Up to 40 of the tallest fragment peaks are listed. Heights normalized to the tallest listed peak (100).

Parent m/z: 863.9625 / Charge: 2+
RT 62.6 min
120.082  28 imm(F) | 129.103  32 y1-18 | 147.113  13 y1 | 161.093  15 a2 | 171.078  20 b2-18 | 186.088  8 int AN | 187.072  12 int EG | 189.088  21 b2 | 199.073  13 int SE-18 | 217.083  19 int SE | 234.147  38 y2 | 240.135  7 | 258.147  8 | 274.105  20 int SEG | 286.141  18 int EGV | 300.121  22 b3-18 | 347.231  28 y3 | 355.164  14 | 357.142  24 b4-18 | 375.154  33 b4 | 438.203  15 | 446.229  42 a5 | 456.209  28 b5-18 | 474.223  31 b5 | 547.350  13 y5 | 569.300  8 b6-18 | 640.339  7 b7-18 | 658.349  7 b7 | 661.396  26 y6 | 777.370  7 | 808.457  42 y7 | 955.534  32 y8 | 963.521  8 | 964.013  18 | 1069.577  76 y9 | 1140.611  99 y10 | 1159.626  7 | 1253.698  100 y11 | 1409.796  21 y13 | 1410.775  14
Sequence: TSEGVLANFFNSLLSK (99%)
Chemical formula: C78H123N19O25 | Share of listed intensity explained: 90% | Bond coverage: 13 of 15 | Observed mass: 1725.910 Da | Order not shown by the fragments: T1-S2, S12-L13

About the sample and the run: Taxon: Homo sapiens. The peptide ions were fragmented by HCD.